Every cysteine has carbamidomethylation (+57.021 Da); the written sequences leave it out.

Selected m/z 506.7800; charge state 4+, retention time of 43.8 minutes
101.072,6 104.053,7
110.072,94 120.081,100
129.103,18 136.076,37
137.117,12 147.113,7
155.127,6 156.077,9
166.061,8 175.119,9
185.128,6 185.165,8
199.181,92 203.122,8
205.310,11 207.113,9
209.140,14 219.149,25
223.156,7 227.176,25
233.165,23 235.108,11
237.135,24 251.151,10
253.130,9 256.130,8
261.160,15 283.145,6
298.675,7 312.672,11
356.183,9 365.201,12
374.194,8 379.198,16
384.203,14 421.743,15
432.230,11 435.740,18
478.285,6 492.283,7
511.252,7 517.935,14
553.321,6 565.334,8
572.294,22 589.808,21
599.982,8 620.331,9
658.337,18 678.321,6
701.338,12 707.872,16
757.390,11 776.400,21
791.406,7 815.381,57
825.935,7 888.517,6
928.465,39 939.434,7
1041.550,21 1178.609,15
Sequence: LLFVHVHHLINEYRPH - very strong
Mods: none; Monoisotopic mass: 2023.0904 Da; Share of listed intensity explained: 70%; Backbone bonds with an ion: 13 of 15; Stretches of unproven order: Y13-R14
Peak identities: F immonium 120.081, H immonium 110.072, a2 199.181, y6 815.381, y7 928.465, Y immonium 136.076, b2 227.176, internal-VH 237.135, internal-LF-CO 233.165, y4 572.294, y9^2+ 589.808, y12^2+ 776.400, y8 1041.550, y10^2+ 658.337, y11^2+ 707.872, y9 1178.609, internal-LF 261.160, y12^3+ 517.935, internal-FVH 384.203, internal-VH-CO 209.140, y5 701.338, internal-HL 251.151, y1 156.077, y2 253.130, internal-HVH 374.194, y14^3+ 599.982, b8^2+ 492.283, y13^2+ 825.935, internal-HVHH 511.252, internal-HL-CO 223.156

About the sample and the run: This sample is of Homo sapiens origin. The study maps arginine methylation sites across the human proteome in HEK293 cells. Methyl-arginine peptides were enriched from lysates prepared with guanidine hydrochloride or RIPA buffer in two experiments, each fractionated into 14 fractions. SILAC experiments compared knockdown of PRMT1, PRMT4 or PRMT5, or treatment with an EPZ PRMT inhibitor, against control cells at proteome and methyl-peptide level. Recorded for this sample: strain: HEK293; material: cells; method: SILAC labelling; fraction: 14. Precursor fragmentation: HCD.